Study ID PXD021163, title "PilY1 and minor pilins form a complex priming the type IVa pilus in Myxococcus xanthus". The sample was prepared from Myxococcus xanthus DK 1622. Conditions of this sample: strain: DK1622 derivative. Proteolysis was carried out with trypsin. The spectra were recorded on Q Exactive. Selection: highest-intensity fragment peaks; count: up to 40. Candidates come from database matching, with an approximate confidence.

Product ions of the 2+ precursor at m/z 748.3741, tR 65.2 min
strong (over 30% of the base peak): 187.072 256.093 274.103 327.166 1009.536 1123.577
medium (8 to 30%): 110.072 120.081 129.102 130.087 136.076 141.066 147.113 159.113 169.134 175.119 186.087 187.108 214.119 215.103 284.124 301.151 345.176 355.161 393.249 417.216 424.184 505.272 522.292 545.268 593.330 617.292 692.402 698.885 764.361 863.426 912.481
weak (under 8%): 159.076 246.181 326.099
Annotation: 120.08 (imm. F); 129.10 (y1-H2O); 130.09 (y1-NH3); 136.08 (imm. Y); 147.11 (y1); 159.08 (a2); 159.11 (internal SV-CO); 187.07 (b2); 187.11 (internal SV); 214.12 (internal VN); 246.18 (y2); 256.09 (b3-H2O); 274.10 (b3); 301.15 (internal SVN); 355.16 (b4-H2O); 393.25 (y3); 417.22 (internal PYGV); 505.27 (y9^2+); 522.29 (y4); 593.33 (y5); 617.29 (internal PYGVAE); 692.40 (y6); 912.48 (y8); 1009.54 (y9); 1123.58 (y10)
Leading candidate: ADSVNPYGVAEFVK
Est. probability: 99%
Formula: C68H102N16O22; Calculated mass: 1494.7355 Da; Precursor error: -1.2 ppm; Explained intensity: 75%; Bond coverage: 11 of 13; Observed mass: 1494.734 Da